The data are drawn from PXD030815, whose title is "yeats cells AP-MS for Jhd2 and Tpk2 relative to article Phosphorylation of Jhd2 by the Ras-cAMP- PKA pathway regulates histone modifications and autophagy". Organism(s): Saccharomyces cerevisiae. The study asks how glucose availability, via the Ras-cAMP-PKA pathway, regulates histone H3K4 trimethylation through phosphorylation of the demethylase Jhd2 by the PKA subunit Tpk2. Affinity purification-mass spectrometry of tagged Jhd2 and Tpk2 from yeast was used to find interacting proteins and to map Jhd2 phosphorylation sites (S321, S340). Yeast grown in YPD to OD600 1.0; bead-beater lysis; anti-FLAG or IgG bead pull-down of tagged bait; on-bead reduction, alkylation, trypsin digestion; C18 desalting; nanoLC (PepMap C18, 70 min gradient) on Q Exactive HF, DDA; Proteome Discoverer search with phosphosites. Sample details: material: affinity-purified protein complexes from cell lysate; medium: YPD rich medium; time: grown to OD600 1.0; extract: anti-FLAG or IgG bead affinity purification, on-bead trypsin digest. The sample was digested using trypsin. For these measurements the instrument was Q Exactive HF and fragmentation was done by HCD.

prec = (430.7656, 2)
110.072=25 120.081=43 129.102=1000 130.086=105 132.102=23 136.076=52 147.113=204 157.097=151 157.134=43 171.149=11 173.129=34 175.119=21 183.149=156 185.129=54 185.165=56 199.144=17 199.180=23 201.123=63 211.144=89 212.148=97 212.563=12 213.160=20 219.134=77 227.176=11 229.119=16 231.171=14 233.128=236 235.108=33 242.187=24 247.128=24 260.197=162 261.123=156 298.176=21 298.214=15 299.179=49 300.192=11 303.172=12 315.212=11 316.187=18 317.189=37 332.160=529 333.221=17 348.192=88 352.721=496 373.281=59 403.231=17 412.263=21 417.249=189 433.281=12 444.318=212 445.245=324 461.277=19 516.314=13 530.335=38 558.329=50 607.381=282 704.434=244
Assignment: GVPYAIIK (prob. 99%)
Modifications: none; Molecular formula: C42H69N9O10; Calculated mass: 859.5167 Da; Precursor error: -0.1 ppm; Intensity explained: 78%; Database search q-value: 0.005; Neutral mass: 859.517 Da; Termini: one end was not made by the enzyme; Order not shown by the fragments: G1-V2
Annotated peaks: 147.11 (y1), 260.20 (y2), 373.28 (y3), 444.32 (y4), 607.38 (y5), 704.43 (y6), 352.72 (y6++), 157.10 (b2), 130.09 (y1-NH3), 242.19 (y2-H2O), 129.10 (a2), 157.13 (int AI-CO), 185.13 (int AI), 199.18 (int II-CO), 227.18 (int II), 233.13 (int PY-CO), 235.11 (int YA), 261.12 (int PY), 298.21 (int AII), 332.16 (int PYA), 348.19 (int YAI), 445.25 (int PYAI), 461.28 (int YAII), 558.33 (int PYAII), 136.08 (Y immonium)